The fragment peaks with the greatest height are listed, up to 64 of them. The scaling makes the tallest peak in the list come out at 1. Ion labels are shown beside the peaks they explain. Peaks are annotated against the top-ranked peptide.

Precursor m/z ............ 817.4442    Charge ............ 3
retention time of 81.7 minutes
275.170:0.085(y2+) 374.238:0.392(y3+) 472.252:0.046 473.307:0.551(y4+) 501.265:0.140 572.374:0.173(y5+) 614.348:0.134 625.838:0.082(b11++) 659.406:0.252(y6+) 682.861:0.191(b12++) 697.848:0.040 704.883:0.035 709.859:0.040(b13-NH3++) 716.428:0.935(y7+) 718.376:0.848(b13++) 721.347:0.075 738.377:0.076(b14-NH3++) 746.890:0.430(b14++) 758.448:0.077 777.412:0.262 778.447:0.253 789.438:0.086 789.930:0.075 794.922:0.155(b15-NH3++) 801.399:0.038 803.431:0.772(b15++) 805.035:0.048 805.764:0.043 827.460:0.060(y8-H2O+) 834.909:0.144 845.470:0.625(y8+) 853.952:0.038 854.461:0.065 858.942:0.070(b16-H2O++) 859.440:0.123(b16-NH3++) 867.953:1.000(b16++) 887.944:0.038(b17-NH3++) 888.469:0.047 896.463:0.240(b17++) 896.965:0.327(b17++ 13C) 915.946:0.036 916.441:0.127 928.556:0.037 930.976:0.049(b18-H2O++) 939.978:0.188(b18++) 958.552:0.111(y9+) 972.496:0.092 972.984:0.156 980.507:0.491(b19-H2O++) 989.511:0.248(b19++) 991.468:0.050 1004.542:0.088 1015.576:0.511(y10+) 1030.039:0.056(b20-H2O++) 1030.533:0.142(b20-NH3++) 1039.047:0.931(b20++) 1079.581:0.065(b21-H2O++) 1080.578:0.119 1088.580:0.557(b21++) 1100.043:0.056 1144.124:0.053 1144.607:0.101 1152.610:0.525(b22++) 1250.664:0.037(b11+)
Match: ALEEPLRQIAQ(deam)NAGLEGSVVVQK - 60% or ALEEPLRQ(deam)IAQNAGLEGSVVVQK - 35%
The doubt is over which residue is modified.
Neutral mass: 2449.311 Da

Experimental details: The protein sample was treated with trypsin for digestion. Instrument: LTQ Orbitrap Velos; fragmentation: CID.